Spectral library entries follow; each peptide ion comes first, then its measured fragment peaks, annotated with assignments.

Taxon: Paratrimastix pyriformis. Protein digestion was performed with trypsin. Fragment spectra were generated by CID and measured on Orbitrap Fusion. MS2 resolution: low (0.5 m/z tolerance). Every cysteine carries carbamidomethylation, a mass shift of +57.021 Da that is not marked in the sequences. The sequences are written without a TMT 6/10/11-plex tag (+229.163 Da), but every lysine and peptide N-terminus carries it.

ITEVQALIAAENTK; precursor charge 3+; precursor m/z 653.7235
272.24 14
376.32 25 y1+
377.46 6 y1+ isotope
400.28 8
436.29 11 b6++
454.23 6
459.34 7 y2-H2O+
477.30 15 y2+
493.05 40 b7++
549.62 70 b8++
551.22 29
573.32 15 b3+
574.36 17 y3-NH3+
585.15 100 b9++
591.37 14 y3+
592.28 7 y3+ isotope
605.32 12
612.34 6
616.63 12
620.67 67 b10++
636.32 9
637.33 6
642.27 39
644.37 57 y10++
645.76 18
664.31 7
670.39 9
675.02 19
685.22 31 b11++
702.39 11 y4-H2O+
703.38 12 y4-NH3+
720.77 17
742.49 11
774.33 9 y5-NH3+
783.68 9 b13-H2O++
791.36 12 y5+
792.75 46 b13++
799.59 9
845.28 8
1019.40 6
Match confidence: 99%

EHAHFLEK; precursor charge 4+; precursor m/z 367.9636
157.16 2
230.29 4
233.33 2
234.61 3
243.22 2
244.27 14
248.75 4 b2++
261.22 2
284.56 9 b3++ or b5+++
287.18 1
300.94 1
302.76 14
308.00 1
309.77 3 y3++
312.97 72
313.85 2
322.25 16 b6+++
332.89 15
338.77 9
345.40 2
346.87 4
352.77 33 b4++
355.97 17
359.20 13 b1+
362.16 5
376.34 38 y1+
377.42 2 y1+ isotope
412.26 17
426.29 100 b5++
437.51 6
450.26 2
468.82 6
482.83 33 b6++
487.40 19 y6++ or y2-H2O+
504.68 4
505.33 38 y2+
506.31 7 y2+ isotope
529.37 2
547.33 3
556.25 2
Match confidence: 99%

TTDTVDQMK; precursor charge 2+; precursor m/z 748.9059
230.32 6
331.26 6 b1+
376.28 17 y1+
507.25 13 y2+
547.29 66 b3+
548.24 5 b3+ isotope
575.45 7
607.28 9
617.21 8
618.37 12 y3-NH3+
634.33 7
635.30 85 y3+
636.37 6 y3+ isotope
648.23 15 b4+
691.34 10
703.06 5
712.85 7
716.88 45
717.87 7
720.52 6
726.84 30
728.83 5
730.87 6
732.36 6 y4-H2O+
739.92 47 precursor-H2O++
862.58 100 b6+
950.46 66 y6+
951.43 8 y6+ isotope
990.44 7 b7+
1065.62 7 y7+
1121.57 9 b8+
1139.61 7
1166.66 17 y8+
1213.86 6
1267.67 13
1338.78 13
1339.85 18
1340.83 10
1341.86 16
1342.88 15
Match confidence: 99%